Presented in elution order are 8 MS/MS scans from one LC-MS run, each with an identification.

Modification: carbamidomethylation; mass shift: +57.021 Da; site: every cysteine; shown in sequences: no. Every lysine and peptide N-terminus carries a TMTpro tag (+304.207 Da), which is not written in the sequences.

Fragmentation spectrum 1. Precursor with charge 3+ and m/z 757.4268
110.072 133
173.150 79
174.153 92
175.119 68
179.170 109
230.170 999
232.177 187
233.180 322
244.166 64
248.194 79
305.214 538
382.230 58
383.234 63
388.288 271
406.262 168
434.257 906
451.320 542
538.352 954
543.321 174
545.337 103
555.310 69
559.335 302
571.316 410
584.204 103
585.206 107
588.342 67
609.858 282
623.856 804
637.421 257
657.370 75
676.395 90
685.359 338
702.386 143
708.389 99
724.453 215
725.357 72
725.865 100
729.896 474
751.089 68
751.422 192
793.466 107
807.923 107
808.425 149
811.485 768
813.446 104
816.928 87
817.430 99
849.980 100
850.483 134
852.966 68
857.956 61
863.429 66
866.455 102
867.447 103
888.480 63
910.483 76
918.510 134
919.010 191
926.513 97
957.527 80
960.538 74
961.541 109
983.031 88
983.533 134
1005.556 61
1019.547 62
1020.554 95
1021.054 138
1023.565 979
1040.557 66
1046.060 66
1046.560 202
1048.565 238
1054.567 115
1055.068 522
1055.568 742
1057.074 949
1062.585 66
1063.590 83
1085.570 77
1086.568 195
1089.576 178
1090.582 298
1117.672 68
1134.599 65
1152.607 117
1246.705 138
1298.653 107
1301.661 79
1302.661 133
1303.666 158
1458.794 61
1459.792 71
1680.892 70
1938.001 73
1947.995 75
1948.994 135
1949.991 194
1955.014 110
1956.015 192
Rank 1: EHNKEPDSSVSK as its M+1 isotope
Confidence in the match: 0.99
Residues whose order the peaks leave open: none
Marked peaks: y1+ 451.320, y2+ 538.352, y3+ 637.421, y4+ 724.453, y5+ 811.485, y6+ 926.513, y7+ 1023.565, y8+ 1152.607, y10++ 849.980, y11++ 918.510, b1+ 434.257, b2+ 571.316, b3+ 685.359, b4++ 559.335, b5+ 1246.705, b5++ 623.856, b7+ 1458.794, b7++ 729.896, b9++ 816.928, b10++ 866.455, y7-H2O+ 1005.556, y8-H2O+ 1134.599, b9-H2O++ 807.923, b10-NH3++ 857.956, a1+ 406.262, a2+ 543.321, a3+ 657.370, prec-H2O+++ 751.089, prec-NH3+++ 751.422, int. NKE 676.395, immonium H 110.072, tag ion 305.214, b9-H2O++ M+1 808.425, b9++ M+1 817.430, y10++ M+1 850.483, y11++ M+1 919.010, b7+ M+1 1459.792

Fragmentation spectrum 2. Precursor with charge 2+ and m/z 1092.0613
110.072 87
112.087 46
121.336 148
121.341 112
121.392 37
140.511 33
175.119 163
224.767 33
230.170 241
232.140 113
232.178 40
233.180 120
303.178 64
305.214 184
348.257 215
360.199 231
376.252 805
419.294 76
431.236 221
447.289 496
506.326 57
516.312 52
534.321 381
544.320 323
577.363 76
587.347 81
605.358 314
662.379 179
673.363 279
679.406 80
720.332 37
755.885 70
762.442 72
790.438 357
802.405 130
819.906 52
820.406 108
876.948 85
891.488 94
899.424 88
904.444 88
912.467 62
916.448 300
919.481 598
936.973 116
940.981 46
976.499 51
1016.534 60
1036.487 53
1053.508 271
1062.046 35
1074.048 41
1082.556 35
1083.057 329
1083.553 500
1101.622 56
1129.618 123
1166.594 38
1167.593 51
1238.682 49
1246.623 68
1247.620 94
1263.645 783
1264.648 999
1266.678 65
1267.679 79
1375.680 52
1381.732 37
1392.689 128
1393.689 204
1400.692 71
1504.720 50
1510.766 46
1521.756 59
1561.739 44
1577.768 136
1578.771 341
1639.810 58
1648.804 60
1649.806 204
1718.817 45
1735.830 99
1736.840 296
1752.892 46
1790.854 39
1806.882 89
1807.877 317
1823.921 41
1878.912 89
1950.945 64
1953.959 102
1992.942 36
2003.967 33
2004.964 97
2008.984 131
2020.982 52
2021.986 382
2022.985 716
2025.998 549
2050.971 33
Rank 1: AASAGQEPLHNEELAGAGR as its M+1 isotope
Confidence in the match: 0.99
Residues whose order the peaks leave open: none
Marked peaks: y1+ 175.119, y2+ 232.140, y3+ 303.178, y4+ 360.199, y5+ 431.236, y6+ 544.320, y7+ 673.363, y8+ 802.405, y9+ 916.448, y10+ 1053.508, y11+ 1166.594, y12+ 1263.645, y13+ 1392.689, y15+ 1577.768, y16+ 1648.804, y17+ 1735.830, y18+ 1806.882, b1+ 376.252, b2+ 447.289, b3+ 534.321, b4+ 605.358, b5+ 662.379, b6+ 790.438, b7+ 919.481, b8+ 1016.534, b9+ 1129.618, b10+ 1266.678, b13++ 819.906, y9-NH3+ 899.424, y10-NH3+ 1036.487, y12-NH3+ 1246.623, y17-NH3+ 1718.817, b3-H2O+ 516.312, b4-H2O+ 587.347, a1+ 348.257, a2+ 419.294, a3+ 506.326, a4+ 577.363, a6+ 762.442, a7+ 891.488, a9+ 1101.622, a10+ 1238.682, prec-H2O++ 1082.556, prec-NH3++ 1083.057, int. PLHNEE 720.332, immonium H 110.072, immonium R-NH3 112.087, tag ion 305.214, b13++ M+1 820.406, prec-NH3++ M+1 1083.553, y11+ M+1 1167.593, y12-NH3+ M+1 1247.620, y12+ M+1 1264.648, b10+ M+1 1267.679, y13+ M+1 1393.689, y15+ M+1 1578.771, y16+ M+1 1649.806, y17+ M+1 1736.840, y18+ M+1 1807.877

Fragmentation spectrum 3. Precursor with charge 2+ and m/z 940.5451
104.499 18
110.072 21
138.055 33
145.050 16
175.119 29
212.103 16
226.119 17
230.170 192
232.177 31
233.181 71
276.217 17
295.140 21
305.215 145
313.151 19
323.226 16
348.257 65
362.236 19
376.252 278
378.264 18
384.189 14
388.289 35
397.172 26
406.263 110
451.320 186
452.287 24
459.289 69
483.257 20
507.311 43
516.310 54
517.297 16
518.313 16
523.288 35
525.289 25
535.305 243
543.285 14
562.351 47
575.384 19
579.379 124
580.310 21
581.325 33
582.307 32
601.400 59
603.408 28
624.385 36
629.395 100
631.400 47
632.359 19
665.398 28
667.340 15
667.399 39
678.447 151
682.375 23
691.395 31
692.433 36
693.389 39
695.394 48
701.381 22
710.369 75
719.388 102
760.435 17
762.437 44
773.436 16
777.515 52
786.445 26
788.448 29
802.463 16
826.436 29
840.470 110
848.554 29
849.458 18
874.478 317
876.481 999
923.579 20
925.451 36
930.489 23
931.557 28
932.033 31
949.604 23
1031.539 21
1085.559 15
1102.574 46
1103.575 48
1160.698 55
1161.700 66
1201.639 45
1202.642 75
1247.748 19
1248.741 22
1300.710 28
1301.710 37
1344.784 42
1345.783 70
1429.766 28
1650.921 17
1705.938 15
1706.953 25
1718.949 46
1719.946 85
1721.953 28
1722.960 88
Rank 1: TEPSPNTAVVQK as its M+1 isotope
Confidence in the match: 0.99
Residues whose order the peaks leave open: P5-N6
Marked peaks: y1+ 451.320, y2+ 579.379, y3+ 678.447, y4+ 777.515, y5+ 848.554, y6+ 949.604, y8+ 1160.698, y10+ 1344.784, b1+ 406.263, b2+ 535.305, b3+ 632.359, b4+ 719.388, b6+ 930.489, b7+ 1031.539, b8+ 1102.574, b9+ 1201.639, b10+ 1300.710, y2-NH3+ 562.351, b2-H2O+ 517.297, b4-H2O+ 701.381, a1+ 378.264, a2+ 507.311, a4+ 691.395, int. PNT-H2O 295.140, int. PNT 313.151, int. PNTA 384.189, int. PNTAV 483.257, tag ion 305.215, b8+ M+1 1103.575, y8+ M+1 1161.700, b9+ M+1 1202.642, b10+ M+1 1301.710, y10+ M+1 1345.783

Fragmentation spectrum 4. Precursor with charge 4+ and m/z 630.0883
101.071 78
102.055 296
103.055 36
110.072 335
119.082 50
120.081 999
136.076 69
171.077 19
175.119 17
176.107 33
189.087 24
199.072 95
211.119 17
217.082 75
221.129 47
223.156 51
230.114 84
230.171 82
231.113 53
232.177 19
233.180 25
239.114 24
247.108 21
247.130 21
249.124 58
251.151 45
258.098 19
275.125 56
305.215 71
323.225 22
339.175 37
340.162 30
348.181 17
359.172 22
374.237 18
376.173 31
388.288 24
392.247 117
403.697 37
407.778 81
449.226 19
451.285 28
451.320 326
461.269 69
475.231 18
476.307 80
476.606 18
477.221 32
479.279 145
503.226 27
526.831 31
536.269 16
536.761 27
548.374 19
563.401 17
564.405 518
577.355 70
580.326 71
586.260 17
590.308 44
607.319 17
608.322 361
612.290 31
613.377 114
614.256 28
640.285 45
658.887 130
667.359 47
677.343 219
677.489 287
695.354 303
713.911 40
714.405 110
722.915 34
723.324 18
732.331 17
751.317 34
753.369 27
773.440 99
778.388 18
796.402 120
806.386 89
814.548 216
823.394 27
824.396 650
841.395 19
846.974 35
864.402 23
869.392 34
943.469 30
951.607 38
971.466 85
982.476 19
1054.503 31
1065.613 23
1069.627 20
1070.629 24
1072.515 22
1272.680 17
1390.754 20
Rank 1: SSESEFTQYTTHHILK as its M+1 isotope
Confidence in the match: 0.99
Residues whose order the peaks leave open: none
Marked peaks: y1+ 451.320, y2+ 564.405, y3+ 677.489, y4+ 814.548, y4++ 407.778, y5+ 951.607, y5++ 476.307, y6++ 526.831, y7++ 577.355, y8++ 658.887, y9++ 722.915, y10++ 773.440, y11++ 846.974, b1+ 392.247, b2+ 479.279, b3+ 608.322, b4+ 695.354, b5+ 824.396, b6+ 971.466, b7+ 1072.515, y9-H2O++ 713.911, y9-NH3++ 714.405, b2-H2O+ 461.269, b3-H2O+ 590.308, b4-H2O+ 677.343, b5-H2O+ 806.386, b7-H2O+ 1054.503, a2+ 451.285, a3+ 580.326, a4+ 667.359, a5+ 796.402, a6+ 943.469, int. SE-CO 189.087, int. SE-H2O 199.072, int. TH-CO 211.119, int. SE 217.082, int. FT-CO 221.129, int. HI-CO 223.156, int. TQ 230.114, int. FT-H2O 231.113, int. TH 239.114, int. HH-CO 247.130, int. FT 249.124, int. HI 251.151, int. HH 275.125, int. TTH 340.162, int. THH 376.173, int. TTHH 477.221, int. YTTH 503.226, immonium Q 101.071, immonium E 102.055, immonium H 110.072, immonium F 120.081, immonium Y 136.076, tag ion 305.215

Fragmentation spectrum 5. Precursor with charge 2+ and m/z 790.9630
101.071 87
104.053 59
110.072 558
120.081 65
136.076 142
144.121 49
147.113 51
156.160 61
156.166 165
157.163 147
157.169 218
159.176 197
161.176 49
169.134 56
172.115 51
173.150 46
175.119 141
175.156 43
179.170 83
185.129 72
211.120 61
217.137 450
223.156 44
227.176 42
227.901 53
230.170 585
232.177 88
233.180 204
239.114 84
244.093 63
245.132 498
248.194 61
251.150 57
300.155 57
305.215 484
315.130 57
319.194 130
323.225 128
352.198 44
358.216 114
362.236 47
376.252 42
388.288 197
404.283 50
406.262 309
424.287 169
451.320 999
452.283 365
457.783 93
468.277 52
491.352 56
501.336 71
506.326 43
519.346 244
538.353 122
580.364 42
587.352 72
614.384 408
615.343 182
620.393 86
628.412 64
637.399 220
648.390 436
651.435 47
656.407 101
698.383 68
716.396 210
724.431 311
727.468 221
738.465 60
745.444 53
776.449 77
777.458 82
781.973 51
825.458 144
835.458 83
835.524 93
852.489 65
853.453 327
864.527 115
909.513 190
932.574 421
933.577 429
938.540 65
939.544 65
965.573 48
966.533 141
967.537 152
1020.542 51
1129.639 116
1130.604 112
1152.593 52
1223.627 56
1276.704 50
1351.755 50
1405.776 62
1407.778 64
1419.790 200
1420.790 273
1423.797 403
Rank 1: FYTHLYK as its M+1 isotope
Confidence in the match: 0.99
Residues whose order the peaks leave open: none
Marked peaks: y1+ 451.320, y2+ 614.384, y3+ 727.468, y4+ 864.527, y5+ 965.573, b1+ 452.283, b2+ 615.343, b3+ 716.396, b4+ 853.453, b5+ 966.533, b3-H2O+ 698.383, a1+ 424.287, a2+ 587.352, a4+ 825.458, a5+ 938.540, int. THL 352.198, immonium H 110.072, immonium F 120.081, immonium Y 136.076, tag ion 305.215, a5+ M+1 939.544, b5+ M+1 967.537

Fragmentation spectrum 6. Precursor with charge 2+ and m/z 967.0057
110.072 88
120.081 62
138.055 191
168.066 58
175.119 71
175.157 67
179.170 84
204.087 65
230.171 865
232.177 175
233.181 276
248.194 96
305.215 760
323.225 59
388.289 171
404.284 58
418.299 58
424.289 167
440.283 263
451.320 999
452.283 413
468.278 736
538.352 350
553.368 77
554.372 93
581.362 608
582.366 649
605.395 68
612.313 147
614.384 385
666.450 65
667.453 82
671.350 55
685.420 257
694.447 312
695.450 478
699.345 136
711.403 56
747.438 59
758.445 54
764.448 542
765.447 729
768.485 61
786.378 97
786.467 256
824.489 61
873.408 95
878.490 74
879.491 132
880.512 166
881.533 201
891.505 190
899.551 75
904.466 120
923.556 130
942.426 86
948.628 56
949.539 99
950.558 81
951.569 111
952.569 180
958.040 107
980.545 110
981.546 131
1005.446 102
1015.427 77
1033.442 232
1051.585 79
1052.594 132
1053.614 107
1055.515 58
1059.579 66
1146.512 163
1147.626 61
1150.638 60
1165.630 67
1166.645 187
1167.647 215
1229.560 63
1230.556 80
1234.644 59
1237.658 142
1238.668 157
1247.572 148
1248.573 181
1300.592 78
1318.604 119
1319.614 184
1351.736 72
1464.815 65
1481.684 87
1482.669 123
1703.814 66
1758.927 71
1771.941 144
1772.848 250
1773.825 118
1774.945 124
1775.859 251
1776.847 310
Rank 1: FCSSSCITAYK as its M+1 isotope
Confidence in the match: 0.90
Residues whose order the peaks leave open: none
Marked peaks: y1+ 451.320, y2+ 614.384, y3+ 685.420, y4+ 786.467, y5+ 899.551, y6+ 1059.579, b1+ 452.283, b2+ 612.313, b3+ 699.345, b4+ 786.378, b5+ 873.408, b6+ 1033.442, b8+ 1247.572, b9+ 1318.604, b10+ 1481.684, y5-H2O+ 881.533, b6-H2O+ 1015.427, b8-H2O+ 1229.560, b9-H2O+ 1300.592, a1+ 424.289, a3+ 671.350, a6+ 1005.446, immonium F 120.081, tag ion 305.215, b8-H2O+ M+1 1230.556, b8+ M+1 1248.573, b9+ M+1 1319.614

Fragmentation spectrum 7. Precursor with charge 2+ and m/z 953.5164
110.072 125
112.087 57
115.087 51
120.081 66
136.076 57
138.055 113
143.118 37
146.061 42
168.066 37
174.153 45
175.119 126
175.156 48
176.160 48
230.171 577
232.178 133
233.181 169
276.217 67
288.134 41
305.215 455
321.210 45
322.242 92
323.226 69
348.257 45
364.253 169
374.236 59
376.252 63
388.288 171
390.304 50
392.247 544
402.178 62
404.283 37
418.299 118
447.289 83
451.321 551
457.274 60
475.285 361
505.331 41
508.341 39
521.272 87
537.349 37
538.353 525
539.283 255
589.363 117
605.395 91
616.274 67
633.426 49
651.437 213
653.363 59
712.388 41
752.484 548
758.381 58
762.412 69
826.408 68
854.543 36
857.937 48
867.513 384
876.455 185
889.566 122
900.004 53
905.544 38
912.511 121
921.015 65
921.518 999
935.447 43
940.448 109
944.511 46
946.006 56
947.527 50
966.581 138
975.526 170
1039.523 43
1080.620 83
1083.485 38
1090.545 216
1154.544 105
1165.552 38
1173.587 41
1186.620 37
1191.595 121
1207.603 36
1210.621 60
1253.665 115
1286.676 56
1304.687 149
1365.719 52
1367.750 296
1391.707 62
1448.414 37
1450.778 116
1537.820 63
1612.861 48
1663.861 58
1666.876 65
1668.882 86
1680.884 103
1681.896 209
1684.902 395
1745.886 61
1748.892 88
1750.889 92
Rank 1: SM[+15.9949]PW[+3.9949]NVDTLSK
Confidence in the match: 0.90
Residues whose order the peaks leave open: P3-W4
Marked peaks: y1+ 451.321, y2+ 538.353, y3+ 651.437, y4+ 752.484, y5+ 867.513, y6+ 966.581, y7+ 1080.620, y9+ 1367.750, b1+ 392.247, b2+ 539.283, b4+ 826.408, b5+ 940.448, b6+ 1039.523, b7+ 1154.544, y3-H2O+ 633.426, y6-NH3++ 475.285, y8-NH3+ 1253.665, b2-H2O+ 521.272, b4-CH4SO+ 762.412, b5-CH4SO+ 876.455, b6-CH4SO+ 975.526, b7-CH4SO+ 1090.545, b8-CH4SO+ 1191.595, b9-CH4SO+ 1304.687, b10-CH4SO+ 1391.707, a1+ 364.253, prec-CH4SO++ 921.518, prec-H2O++ 944.511, int. PW[+3.9949]N 402.178, int. PW[+3.9949]NVD 616.274, tag ion 305.215

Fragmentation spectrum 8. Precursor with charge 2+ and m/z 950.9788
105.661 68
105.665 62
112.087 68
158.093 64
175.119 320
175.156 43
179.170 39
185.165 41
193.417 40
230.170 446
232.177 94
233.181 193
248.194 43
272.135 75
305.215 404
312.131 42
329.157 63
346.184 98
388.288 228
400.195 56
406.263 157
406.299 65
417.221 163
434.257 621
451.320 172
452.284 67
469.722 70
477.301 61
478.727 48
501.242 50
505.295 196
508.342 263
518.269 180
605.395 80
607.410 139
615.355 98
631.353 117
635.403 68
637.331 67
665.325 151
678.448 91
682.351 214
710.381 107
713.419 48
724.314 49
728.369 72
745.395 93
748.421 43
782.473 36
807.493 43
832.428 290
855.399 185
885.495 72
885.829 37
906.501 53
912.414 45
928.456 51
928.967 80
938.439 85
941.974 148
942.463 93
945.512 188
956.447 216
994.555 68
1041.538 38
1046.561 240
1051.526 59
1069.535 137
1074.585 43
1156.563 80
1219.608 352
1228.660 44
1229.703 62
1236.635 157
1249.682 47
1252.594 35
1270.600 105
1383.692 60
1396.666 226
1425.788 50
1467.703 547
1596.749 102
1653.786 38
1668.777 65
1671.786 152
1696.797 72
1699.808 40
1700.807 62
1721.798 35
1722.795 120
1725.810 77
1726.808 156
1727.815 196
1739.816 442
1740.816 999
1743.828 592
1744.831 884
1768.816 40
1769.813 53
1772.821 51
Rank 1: EACW[+3.9949]TISNITAGNR
Confidence in the match: 0.90
Residues whose order the peaks leave open: G12-N13
Marked peaks: y1+ 175.119, y3+ 346.184, y4+ 417.221, y5+ 518.269, y6+ 631.353, y7+ 745.395, y8+ 832.428, y9+ 945.512, y10+ 1046.561, y11+ 1236.635, y12+ 1396.666, y13+ 1467.703, b1+ 434.257, b2+ 505.295, b3+ 665.325, b4+ 855.399, b5+ 956.447, b6+ 1069.535, b7+ 1156.563, b8+ 1270.600, b9+ 1383.692, y1-NH3+ 158.093, y2-NH3+ 272.135, y3-NH3+ 329.157, y4-NH3+ 400.195, y5-NH3+ 501.242, y7-NH3+ 728.369, y11-NH3+ 1219.608, b5-H2O+ 938.439, b6-H2O+ 1051.526, b8-H2O+ 1252.594, a1+ 406.263, a2+ 477.301, a3+ 637.331, a5+ 928.456, a6+ 1041.538, prec-H2O++ 941.974, prec-NH3++ 942.463, immonium R-NH3 112.087, tag ion 305.215

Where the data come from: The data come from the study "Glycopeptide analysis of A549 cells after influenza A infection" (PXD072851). Cells lysed in strong lysis buffer, trypsin digestion, TMT labelling, glycopeptide enrichment with phenylboronic acid beads (glyco proteome), off-line pre-fractionation, nano-LC-MS/MS on Orbitrap (Q Exactive Plus / Exploris 480). Conditions of this sample: organism: Homo sapiens; influenza A virus; strain: A549; material: cells; fraction: F14. Proteolysis was carried out with trypsin. Fragmented by HCD.